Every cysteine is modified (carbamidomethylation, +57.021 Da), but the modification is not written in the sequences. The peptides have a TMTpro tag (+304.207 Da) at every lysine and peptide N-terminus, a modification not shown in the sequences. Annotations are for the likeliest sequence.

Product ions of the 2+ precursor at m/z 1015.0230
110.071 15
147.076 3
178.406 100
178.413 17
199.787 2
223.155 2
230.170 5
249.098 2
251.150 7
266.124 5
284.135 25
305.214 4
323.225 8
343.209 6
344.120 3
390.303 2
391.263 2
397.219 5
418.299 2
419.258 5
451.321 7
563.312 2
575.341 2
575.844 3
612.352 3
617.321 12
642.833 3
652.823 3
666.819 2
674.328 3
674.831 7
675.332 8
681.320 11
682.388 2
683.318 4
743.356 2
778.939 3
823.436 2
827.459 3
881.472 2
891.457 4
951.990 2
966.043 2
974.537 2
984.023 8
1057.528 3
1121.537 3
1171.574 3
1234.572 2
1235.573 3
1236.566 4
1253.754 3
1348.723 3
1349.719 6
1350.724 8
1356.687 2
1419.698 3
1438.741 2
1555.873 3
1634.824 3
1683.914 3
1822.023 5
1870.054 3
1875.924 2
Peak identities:
147.076 → y1 +Q
284.135 → y2 +H
397.219 → y3 +L
682.388 → y6 +ATL
1348.723 → y12
419.258 → b1 +N
681.320 → b3 +M(+15.99)D
891.457 → b5 +PL
1234.572 → b8 +NDN
266.124 → y2-H2O
617.321 → b3-CH4SO
827.459 → b5-CH4SO
391.263 → a1
344.120 → NDN internal
110.071 → immonium H
305.214 → intact tag
1235.573 → b8 M+1
1236.566 → b8 M+2
Top candidate: NM(+15.99)DPLNDNIATLLHQ
Chance of being right: 99%
Modifications: oxidation on M2 | Precursor mass error: +2.2 ppm | Explained intensity: 29% | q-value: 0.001 | Observed mass: 2028.031 Da

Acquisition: Organism(s): Homo sapiens. Conditions of this sample: strain: HCT116; material: cell lysate; extract: soluble fraction after 48-58 °C heat gradient; multiplexed treatments: water control, O-acetyl-ADP-ribose, ADP-ribose, nicotinamide, NAD, AMP (1 mM each). The protein sample was treated with trypsin for digestion. The peptide ions were fragmented by HCD; the mass spectrometer was Orbitrap Fusion Lumos.